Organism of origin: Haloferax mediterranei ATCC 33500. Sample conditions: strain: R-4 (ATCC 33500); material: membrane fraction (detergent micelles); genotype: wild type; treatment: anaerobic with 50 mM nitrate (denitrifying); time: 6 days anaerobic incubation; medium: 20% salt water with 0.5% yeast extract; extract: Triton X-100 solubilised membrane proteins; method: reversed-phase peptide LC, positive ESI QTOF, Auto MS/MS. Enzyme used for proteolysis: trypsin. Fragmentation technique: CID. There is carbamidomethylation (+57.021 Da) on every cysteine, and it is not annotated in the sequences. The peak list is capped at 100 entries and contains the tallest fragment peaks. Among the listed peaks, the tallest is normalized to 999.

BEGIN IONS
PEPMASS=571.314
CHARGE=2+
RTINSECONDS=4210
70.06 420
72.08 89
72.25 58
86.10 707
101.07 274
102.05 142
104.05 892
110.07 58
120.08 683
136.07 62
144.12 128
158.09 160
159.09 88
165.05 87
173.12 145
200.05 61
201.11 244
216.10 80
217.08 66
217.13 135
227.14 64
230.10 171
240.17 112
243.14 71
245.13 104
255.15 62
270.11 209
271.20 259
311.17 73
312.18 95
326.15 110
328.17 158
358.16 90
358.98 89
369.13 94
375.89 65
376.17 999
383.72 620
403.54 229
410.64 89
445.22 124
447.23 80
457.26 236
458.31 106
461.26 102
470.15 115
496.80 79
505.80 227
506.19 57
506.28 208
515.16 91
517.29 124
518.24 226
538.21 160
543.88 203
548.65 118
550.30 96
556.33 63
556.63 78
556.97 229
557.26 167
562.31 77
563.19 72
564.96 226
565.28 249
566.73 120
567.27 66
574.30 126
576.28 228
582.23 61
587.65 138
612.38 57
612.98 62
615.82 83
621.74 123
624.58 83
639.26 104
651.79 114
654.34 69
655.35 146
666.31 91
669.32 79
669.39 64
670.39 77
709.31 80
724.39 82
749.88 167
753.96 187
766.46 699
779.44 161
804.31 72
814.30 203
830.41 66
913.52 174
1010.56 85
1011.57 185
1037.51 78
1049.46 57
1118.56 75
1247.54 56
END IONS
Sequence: MPFPGPGLAVR, probability 98%
Formula: C53H84N14O12S
Calculated mass: 1140.6114 Da
Bonds covered: 5 of 10
Observed mass: 1140.613 Da
Residues the ladder does not order: P4-G5, P6-G7, L8-R11
Peaks accounted for: 458.31 = y4; 612.38 = y6; 766.46 = y8; 913.52 = y9; 457.26 = y9 2+; 1010.56 = y10; 505.80 = y10 2+; 376.17 = b3; 158.09 = y1-NH3; 358.16 = b3-H2O; 666.31 = b7-H2O; 201.11 = a2; 562.31 = parent-H2O 2+; 70.06 = imm P; 72.08 = imm V; 86.10 = imm L/I; 104.05 = imm M; 120.08 = imm F